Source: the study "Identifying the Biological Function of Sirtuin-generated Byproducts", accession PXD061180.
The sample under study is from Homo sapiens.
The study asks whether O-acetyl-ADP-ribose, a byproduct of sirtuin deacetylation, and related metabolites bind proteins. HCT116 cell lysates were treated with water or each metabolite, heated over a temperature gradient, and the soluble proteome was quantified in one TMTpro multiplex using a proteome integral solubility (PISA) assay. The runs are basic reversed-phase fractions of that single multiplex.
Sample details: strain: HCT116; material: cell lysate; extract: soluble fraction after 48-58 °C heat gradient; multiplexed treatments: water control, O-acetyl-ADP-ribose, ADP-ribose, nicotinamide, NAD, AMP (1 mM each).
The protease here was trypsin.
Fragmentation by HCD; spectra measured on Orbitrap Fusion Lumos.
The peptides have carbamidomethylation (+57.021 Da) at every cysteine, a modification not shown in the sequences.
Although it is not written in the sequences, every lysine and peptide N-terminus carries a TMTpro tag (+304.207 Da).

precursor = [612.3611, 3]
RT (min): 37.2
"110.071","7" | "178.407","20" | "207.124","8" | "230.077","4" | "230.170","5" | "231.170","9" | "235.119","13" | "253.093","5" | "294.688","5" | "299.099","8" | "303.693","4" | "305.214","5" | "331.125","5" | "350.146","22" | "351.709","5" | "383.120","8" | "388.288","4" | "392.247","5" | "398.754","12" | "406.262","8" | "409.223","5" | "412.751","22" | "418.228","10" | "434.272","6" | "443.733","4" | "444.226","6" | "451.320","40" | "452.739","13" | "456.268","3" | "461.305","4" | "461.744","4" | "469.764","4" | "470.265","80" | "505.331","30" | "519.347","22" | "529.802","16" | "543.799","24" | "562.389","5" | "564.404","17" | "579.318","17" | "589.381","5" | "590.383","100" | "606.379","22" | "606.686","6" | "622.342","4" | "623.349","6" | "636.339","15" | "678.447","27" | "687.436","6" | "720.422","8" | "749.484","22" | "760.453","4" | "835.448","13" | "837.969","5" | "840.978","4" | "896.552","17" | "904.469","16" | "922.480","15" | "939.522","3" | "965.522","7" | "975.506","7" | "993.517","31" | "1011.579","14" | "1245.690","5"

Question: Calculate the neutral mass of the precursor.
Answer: The value is 1834.061 Da, the product of (m/z − 1.00728) and 3.

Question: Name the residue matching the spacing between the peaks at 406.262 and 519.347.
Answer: They sit 113.085 apart, and that matches leucine or isoleucine (L/I) (residue mass 113.084).

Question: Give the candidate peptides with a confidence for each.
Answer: TLAPHDFANIK, probability 99%

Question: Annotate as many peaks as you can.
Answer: 110.07 imm. H | 207.12 internal PH-CO | 235.12 internal PH | 253.09 internal HD | 305.21 cleaved tag | 350.15 internal PHD | 406.26 b1 | 412.75 b5²⁺ | 451.32 y1 | 470.27 b6²⁺ | 519.35 b2 | 543.80 b7²⁺ | 562.39 a3 | 564.40 y2 | 579.32 b8²⁺ | 590.38 b3 | 606.69 parent-NH3³⁺ | 623.35 y8²⁺ | 636.34 b9²⁺ | 678.45 y3 | 687.44 b4 | 749.48 y4 | 896.55 y5 | 939.52 b6 | 1011.58 y6 | 1245.69 y8